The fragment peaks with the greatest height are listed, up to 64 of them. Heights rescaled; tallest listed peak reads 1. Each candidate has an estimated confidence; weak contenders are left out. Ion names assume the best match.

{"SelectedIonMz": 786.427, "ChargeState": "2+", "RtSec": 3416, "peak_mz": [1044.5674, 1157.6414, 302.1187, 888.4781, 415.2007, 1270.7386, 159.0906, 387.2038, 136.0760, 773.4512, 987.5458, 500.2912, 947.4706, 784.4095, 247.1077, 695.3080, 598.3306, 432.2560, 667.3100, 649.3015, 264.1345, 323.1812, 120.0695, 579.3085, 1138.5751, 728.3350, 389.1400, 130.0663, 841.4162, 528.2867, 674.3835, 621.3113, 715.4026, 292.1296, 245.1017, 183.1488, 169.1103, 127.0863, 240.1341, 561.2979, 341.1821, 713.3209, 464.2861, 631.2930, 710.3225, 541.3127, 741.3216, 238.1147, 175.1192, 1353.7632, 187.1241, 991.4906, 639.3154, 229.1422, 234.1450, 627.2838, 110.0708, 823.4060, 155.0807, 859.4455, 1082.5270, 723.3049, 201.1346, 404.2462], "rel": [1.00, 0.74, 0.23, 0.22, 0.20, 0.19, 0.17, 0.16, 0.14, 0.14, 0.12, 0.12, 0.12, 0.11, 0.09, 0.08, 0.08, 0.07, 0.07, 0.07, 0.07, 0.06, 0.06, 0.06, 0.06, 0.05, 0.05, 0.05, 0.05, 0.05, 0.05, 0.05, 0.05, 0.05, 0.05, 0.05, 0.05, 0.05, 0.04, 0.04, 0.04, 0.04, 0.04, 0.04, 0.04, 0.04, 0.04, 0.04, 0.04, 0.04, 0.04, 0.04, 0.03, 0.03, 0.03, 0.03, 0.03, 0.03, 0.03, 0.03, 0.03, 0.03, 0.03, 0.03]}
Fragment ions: a2 = 127.0863, b2 = 155.0807, y1 = 175.1192, b3 = 302.1187, a4 = 387.2038, b4 = 415.2007, y4 = 432.2560, b5-64 = 464.2861, a5 = 500.2912, b5 = 528.2867, y5 = 561.2979, y6 = 674.3835, y7 = 773.4512, y8 = 888.4781, y9 = 987.5458, y10 = 1044.5674, y11 = 1157.6414, y12 = 1270.7386
Suggested sequence: GPM(+15.99)IIGVDVIEGSLR
ID confidence: firm
Molecular formula: C68H118N18O22S | Monoisotopic mass: 1570.8389 Da | Matched intensity: 58% | Bonds covered: 11 of 14 | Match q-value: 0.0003 | Order not fixed by the main ion series: G1-P2, G12-L14

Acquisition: Protease: trypsin.